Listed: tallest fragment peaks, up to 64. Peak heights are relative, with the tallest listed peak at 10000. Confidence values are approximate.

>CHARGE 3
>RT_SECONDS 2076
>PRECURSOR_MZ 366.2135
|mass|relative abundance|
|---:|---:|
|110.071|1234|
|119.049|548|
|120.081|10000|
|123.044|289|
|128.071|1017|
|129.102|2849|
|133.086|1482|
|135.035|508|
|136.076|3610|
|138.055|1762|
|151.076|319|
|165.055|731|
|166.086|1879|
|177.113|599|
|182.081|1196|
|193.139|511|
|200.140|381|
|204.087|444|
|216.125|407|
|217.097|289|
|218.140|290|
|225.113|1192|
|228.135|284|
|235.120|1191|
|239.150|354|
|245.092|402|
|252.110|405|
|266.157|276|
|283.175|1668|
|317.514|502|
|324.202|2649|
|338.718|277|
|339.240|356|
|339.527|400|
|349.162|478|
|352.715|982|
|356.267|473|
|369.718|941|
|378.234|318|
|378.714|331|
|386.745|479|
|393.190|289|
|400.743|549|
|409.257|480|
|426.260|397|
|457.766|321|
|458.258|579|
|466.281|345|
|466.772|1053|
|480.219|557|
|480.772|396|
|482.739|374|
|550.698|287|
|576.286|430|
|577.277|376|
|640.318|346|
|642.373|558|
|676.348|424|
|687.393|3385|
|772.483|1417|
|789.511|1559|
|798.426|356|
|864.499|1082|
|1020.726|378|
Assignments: 166.086 [y1 +F] | 129.102 [b2^2+ +KK] | 356.267 [b3 +V] | 352.715 [b6^2+ +PHN] | 409.257 [b7^2+ +I] | 466.281 [b8^2+ +N] | 339.240 [b3-17] | 687.393 [b6-17] | 400.743 [b7-17^2+] | 457.766 [b8-17^2+] | 349.162 [PHN internal] | 110.071 [immonium H] | 120.081 [immonium F]
What it could be:
  KKVPHNINF (confidence 99%)
Mods: none
Monoisotopic mass: 1095.6189 Da
Mass error: -0.2 ppm
Bond coverage: 5 of 8
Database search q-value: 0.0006
Protein: Cleavage and polyadenylation specificity factor subunit 1 (CPSF1, Q10570)
Protein's organism: Homo sapiens
Residues whose order the peaks leave open: P4-N6

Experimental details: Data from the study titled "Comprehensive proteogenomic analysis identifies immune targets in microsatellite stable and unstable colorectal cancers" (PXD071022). The sample was prepared from Homo sapiens. No enzymatic digestion preceded the measurement of these peptides. Measurements were performed with Orbitrap Ascend as the instrument.